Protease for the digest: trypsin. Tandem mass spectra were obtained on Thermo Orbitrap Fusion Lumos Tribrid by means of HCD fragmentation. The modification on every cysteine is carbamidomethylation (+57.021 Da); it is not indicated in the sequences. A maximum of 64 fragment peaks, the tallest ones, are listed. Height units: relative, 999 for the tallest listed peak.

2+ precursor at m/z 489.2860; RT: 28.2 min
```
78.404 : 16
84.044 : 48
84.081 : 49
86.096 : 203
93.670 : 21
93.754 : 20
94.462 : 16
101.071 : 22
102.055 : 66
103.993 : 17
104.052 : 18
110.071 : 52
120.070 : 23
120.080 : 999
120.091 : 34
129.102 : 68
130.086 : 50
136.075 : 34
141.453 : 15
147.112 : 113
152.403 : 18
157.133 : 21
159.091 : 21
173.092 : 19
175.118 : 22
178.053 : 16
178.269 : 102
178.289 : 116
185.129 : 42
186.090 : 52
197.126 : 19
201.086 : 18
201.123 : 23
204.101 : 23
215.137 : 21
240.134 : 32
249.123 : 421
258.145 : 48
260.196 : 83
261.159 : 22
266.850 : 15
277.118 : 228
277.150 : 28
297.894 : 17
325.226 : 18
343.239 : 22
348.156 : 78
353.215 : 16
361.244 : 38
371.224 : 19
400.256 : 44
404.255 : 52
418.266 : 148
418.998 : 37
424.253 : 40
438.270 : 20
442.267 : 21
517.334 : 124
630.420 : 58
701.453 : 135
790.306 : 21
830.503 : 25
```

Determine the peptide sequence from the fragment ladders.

Precursor m/z 489.2860 at 2+ works out to 976.557 Da neutral mass.

From a start of water plus a proton (19.018), the y ions read from the C-terminal end:
y1 147.112: +128.094 = K
y2 260.196: +113.084 = L/I
y3 361.244: +101.048 = T
y4 418.266: +57.022 = G
y5 517.334: +99.068 = V
y6 630.420: +113.086 = L/I
y7 701.453: +71.033 = A
y8 830.503: +129.050 = E
Remaining mass between the last y ion and MH+: 147.06 = F

b ladder as read from the N-terminus, with a proton (1.007) as the base:
b2 277.118: +276.111 = a gap that fits E + F (order open)
b3 348.156: +71.038 = A

The match is the peptide FEALVGTLK. Its calculated mass is 976.559 Da. The mass differences alone cannot distinguish L from I.

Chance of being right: 99%
Fragment matches: 84.04 -> E-H2O immonium; 84.08 -> K-NH3 immonium; 86.10 -> L/I immonium; 102.06 -> E immonium; 120.08 -> F immonium; 129.10 -> y1-H2O; 130.09 -> y1-NH3; 147.11 -> y1; 157.13 -> int(AL-CO); 173.09 -> int(EA-CO); 185.13 -> int(AL); 197.13 -> int(TL-H2O); 201.09 -> int(EA); 201.12 -> y4-NH3++; 215.14 -> int(TL); 240.13 -> int(VGT-H2O); 249.12 -> a2; 258.15 -> int(VGT); 260.20 -> y2; 277.12 -> b2; 348.16 -> b3; 361.24 -> y3; 400.26 -> y4-H2O; 418.27 -> y4; 517.33 -> y5; 630.42 -> y6; 701.45 -> y7; 830.50 -> y8